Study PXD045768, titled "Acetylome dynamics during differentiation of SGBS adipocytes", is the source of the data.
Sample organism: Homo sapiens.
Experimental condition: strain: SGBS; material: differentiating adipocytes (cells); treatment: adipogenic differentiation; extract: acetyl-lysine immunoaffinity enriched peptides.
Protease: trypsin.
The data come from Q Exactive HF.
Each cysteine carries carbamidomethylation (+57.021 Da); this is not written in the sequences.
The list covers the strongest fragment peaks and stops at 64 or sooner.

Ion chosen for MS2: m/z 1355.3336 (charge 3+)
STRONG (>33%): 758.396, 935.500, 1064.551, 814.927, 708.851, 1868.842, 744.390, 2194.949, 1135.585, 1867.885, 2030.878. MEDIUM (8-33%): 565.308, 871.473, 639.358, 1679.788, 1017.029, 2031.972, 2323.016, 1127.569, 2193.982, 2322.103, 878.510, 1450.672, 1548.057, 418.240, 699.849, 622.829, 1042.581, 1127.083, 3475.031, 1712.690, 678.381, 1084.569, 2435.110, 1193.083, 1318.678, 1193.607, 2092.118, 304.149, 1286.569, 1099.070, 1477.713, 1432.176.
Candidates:
1. AK[+42.0106]NPWPNVDAHSGVLLQYYGMTEMNYYTVLFGVSR isolated at M+1 0.80
Labelled peaks: 935.500: b17^2, 814.927: b15^2, 1867.885: y16, 565.308: y5, 1679.788: y14, 1017.029: b18^2, 2031.972: precursor^2, 2193.982: y18, 2322.103: y19, 878.510: y8, 418.240: y4, 678.381: y6, 2435.110: y20, 1318.678: y11